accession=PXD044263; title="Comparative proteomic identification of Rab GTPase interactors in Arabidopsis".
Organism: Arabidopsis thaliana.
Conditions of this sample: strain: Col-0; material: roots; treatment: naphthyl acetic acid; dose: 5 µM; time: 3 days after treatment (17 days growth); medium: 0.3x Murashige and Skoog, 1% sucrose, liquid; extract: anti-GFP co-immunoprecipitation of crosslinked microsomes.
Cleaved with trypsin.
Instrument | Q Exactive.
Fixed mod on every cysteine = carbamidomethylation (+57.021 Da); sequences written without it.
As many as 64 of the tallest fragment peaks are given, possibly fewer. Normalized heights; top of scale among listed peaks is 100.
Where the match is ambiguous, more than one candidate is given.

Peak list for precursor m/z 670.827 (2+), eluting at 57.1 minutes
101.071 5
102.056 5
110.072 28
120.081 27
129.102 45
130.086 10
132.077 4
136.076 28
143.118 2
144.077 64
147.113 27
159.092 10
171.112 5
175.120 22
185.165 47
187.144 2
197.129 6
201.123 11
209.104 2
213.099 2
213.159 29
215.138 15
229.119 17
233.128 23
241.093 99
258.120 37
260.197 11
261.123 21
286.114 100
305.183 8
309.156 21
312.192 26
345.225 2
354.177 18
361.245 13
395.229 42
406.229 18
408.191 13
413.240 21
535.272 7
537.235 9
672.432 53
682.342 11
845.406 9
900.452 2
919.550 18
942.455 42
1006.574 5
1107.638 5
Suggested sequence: NGNIPYFETSAK - confident
PTMs: none | Elemental formula: C60H89N15O20 | Calculated monoisotopic mass: 1339.6408 Da | Neutral mass: 1339.639 Da | Termini: one end was not made by the enzyme
Annotation:
  147.113 y1
  305.183 y3
  406.229 y4
  535.272 y5
  682.342 y6
  845.406 y7
  942.455 y8
  286.114 b3
  129.102 y1-H2O
  130.086 y1-NH3
  201.123 y2-NH3
  144.077 a2
  258.120 a3
  408.191 PYF internal
  537.235 PYFE internal
  102.056 immonium E
  120.081 immonium F
  136.076 immonium Y